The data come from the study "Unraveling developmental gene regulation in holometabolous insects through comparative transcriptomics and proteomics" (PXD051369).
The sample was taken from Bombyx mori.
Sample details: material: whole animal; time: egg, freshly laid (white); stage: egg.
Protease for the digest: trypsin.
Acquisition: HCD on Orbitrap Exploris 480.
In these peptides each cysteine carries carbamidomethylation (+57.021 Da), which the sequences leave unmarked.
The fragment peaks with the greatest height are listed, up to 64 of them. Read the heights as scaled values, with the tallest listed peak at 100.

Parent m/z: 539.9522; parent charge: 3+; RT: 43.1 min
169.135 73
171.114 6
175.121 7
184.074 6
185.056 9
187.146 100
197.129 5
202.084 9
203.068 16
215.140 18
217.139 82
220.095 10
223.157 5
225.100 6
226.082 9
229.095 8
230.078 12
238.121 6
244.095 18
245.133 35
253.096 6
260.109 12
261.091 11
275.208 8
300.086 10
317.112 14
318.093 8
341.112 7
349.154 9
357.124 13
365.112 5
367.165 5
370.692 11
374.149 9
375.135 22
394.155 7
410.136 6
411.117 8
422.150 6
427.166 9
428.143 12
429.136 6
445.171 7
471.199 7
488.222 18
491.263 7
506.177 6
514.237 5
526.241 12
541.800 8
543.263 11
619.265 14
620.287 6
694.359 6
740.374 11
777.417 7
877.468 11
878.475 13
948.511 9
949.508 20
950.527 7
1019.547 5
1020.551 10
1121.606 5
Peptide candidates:
1. TLEGPTAATDDATVKK (90%)
Mass error: +5.6 ppm
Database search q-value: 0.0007
Taxon: Bombyx mori
Observed mass: 1616.835 Da
Order not fixed by the main ion series: T1-L2, E3-T6, T9-V14
Fragment matches: 187.15 (a2); 197.13 (b2-H2O); 215.14 (b2); 275.21 (y2); 877.47 (y8); 948.51 (y9); 1019.55 (y10)